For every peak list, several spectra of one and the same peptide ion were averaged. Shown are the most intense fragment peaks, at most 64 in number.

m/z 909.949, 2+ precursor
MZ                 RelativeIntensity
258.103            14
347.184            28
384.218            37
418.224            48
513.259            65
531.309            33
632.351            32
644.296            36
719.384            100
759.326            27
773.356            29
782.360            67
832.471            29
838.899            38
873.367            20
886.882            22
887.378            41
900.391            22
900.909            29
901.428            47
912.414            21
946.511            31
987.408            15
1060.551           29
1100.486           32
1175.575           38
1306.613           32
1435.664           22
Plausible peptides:
1) AAIQEMDNNISTLAAEK - 99%
Modified residues: none
Formula: C75H127N21O29S
Matched intensity: 86%
Bonds covered: 13 of 16
Explained peaks:
* 719.38 = y7
* 782.36 = y14^2+
* 513.26 = b5
* 418.22 = y4
* 901.43 = p-NH3^2+
* 1175.58 = y11
* 838.90 = y15^2+
* 384.22 = b4
* 644.30 = b6
* 531.31 = y5
* 1100.49 = b10
* 632.35 = y6
* 1306.61 = y12
* 946.51 = y9
* 1060.55 = y10
* 832.47 = y8
* 773.36 = y14-H2O^2+
* 347.18 = y3
* 759.33 = b7
* 1435.66 = y13
* 873.37 = b8
* 987.41 = b9
* 258.10 = internal QE

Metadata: The sample was sourced from Zea mays. Fragmentation: CID.